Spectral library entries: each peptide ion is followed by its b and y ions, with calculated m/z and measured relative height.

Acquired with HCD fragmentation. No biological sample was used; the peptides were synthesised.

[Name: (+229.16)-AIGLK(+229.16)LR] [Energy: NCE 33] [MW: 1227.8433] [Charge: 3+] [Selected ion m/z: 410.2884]
m/z	norm. int.	assignment
175.119	0.500	y1
288.203	0.030	y2
301.207	0.100	b1
323.234	0.010	y3(2+)
379.776	0.020	y4(2+)
408.287	0.060	y5(2+)
414.291	0.050	b2
464.829	0.120	y6(2+)
471.331	1.000	b5(2+)
527.873	0.340	b6(2+)
584.397	0.030	b4
815.566	0.010	y5
$$$$

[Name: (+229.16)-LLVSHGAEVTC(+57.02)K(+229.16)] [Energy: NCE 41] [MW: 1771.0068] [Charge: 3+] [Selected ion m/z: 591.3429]
m/z	norm. int.	assignment
268.657	0.030	y2(2+)
319.181	0.010	y3(2+)
343.254	0.320	b1
376.276	0.350	y1
390.252	0.430	b5(2+)
418.763	1.000	b6(2+)
454.282	0.290	b7(2+)
456.338	0.530	b2
518.803	0.210	b8(2+)
536.306	0.410	y2
555.407	0.600	b3
565.795	0.020	y8(2+)
568.337	0.010	b9(2+)
637.354	0.590	y3
642.439	1.000	b4
736.422	0.200	y4
779.498	0.030	b5
836.519	0.020	b6
865.465	0.100	y5
907.556	0.020	b7
936.502	0.060	y6
993.524	0.110	y7
1036.599	0.010	b8
$$$$

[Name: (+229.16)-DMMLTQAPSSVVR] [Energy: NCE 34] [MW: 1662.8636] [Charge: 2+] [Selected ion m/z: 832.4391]
m/z	norm. int.	assignment
175.119	0.570	y1
274.187	0.140	y2
345.197	1.000	b1
373.256	0.040	y3
460.288	0.050	y4
476.238	0.460	b2
547.320	0.020	y5
607.278	0.570	b3
644.373	0.370	y6
715.410	0.310	y7
720.362	0.440	b4
821.410	0.270	b5
843.468	0.190	y8
944.516	0.330	y9
949.468	0.290	b6
1020.506	0.410	b7
1057.600	0.230	y10
1188.641	0.180	y11
1204.590	0.010	b9
1291.622	0.030	b10
1319.681	0.300	y12
1390.691	0.020	b11
1489.759	0.050	b12
$$$$

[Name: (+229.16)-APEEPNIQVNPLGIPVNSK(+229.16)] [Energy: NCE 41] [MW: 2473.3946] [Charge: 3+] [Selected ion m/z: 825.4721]
m/z	norm. int.	assignment
301.207	0.300	b1
376.276	0.260	y1
387.240	0.040	y5(2+)
398.260	0.030	b2
463.308	0.230	y2
527.303	0.200	b3
577.351	0.350	y3
656.345	0.840	b4
676.419	0.090	y4
753.398	0.040	b5
773.472	1.000	y5
867.441	0.620	b6
886.556	0.030	y6
943.577	0.100	y7
980.525	0.150	b7
1108.584	0.120	b8
1153.714	0.040	y9
1207.652	0.040	b9
1321.695	0.050	b10
$$$$

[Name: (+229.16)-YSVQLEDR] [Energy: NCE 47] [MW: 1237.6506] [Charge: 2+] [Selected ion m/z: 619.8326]
m/z	norm. int.	assignment
175.119	1.000	y1
290.146	0.370	y2
393.234	0.240	b1
419.188	0.040	y3
480.266	0.420	b2
532.273	0.040	y4
579.334	0.230	b3
660.331	0.020	y5
707.393	0.170	b4
759.400	0.020	y6
820.477	0.020	b5
846.432	0.040	y7
$$$$

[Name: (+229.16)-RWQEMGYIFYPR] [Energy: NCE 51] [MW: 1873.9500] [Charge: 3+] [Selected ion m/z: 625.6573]
m/z	norm. int.	assignment
175.119	1.000	y1
193.639	0.150	b1(2+)
272.172	0.550	y2
350.708	0.170	b3(2+)
386.271	0.260	b1
415.230	0.350	b4(2+)
435.235	0.170	y3
480.750	0.180	b5(2+)
509.261	0.510	b6(2+)
572.351	0.450	b2
582.303	0.280	y4
590.792	0.090	b7(2+)
695.388	0.130	y5
700.409	0.080	b3
829.452	0.200	b4
915.472	0.160	y7
1017.514	0.300	b6
1180.577	0.120	b7
$$$$

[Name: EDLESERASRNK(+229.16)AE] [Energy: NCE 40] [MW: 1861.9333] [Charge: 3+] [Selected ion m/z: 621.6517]
m/z	norm. int.	assignment
245.077	1.000	b2
358.161	0.296	b3
467.269	0.259	y6(2+)
502.788	0.556	y7(2+)
576.355	0.370	y3
690.398	0.259	y4
753.397	0.259	y11(2+)
$$$$

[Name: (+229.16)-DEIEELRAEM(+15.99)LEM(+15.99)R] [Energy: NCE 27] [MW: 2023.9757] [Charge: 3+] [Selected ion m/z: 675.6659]
m/z	norm. int.	assignment
175.119	0.143	y1
322.154	0.428	y2
557.801	0.143	b7(2+)
590.794	1.000	y9(2+)
655.316	0.286	y10(2+)
657.841	0.286	b9(2+)
716.366	0.286	b4
845.409	0.571	b5
852.422	0.714	b12(2+)
$$$$

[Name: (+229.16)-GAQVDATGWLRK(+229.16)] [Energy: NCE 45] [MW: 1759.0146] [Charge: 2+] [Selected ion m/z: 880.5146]
m/z	norm. int.	assignment
287.192	0.790	b1
358.229	0.860	b2
376.276	0.960	y1
486.287	1.000	b3
530.827	0.090	y7(2+)
532.377	0.110	y2
585.356	0.240	b4
645.461	0.070	y3
700.383	0.970	b5
771.420	0.170	b6
831.540	0.040	y4
872.468	0.200	b7
888.562	0.090	y5
929.489	0.230	b8
1060.646	0.530	y7
1115.568	0.040	b9
1175.673	0.080	y8
$$$$

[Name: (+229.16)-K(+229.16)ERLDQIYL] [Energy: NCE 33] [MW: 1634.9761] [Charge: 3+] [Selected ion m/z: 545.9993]
m/z	norm. int.	assignment
132.102	0.255	y1
295.165	0.541	y2
358.739	0.031	b2(2+)
436.790	0.031	b3(2+)
536.308	0.031	y4
550.845	0.735	b5(2+)
614.874	1.000	b6(2+)
671.416	1.000	b7(2+)
752.948	0.337	b8(2+)
$$$$

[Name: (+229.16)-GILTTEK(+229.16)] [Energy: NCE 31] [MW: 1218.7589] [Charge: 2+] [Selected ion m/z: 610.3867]
m/z	norm. int.	assignment
287.192	0.490	b1
376.276	0.780	y1
400.276	1.000	b2
505.318	0.180	y2
513.360	0.610	b3
606.366	0.620	y3
614.407	0.370	b4
707.414	0.900	y4
820.498	0.910	y5
844.498	0.350	b6
$$$$

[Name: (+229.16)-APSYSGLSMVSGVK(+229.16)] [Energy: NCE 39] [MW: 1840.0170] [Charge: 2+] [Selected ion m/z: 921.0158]
m/z	norm. int.	assignment
301.207	1.000	b1
376.276	0.600	y1
398.260	0.050	b2
475.344	0.120	y2
485.292	0.120	b3
532.366	0.310	y3
619.398	0.490	y4
648.355	0.120	b4
718.466	0.190	y5
735.387	0.080	b5
770.916	0.030	y13(2+)
792.409	0.130	b6
849.507	0.110	y6
905.493	0.110	b7
936.539	0.200	y7
992.525	0.130	b8
1049.623	0.030	y8
1106.644	0.090	y9
1123.566	0.100	b9
1193.676	0.110	y10
1222.634	0.080	b10
1309.666	0.040	b11
1356.740	0.040	y11
1366.687	0.050	b12
1443.771	0.030	y12
1465.756	0.030	b13
1540.824	0.170	y13
$$$$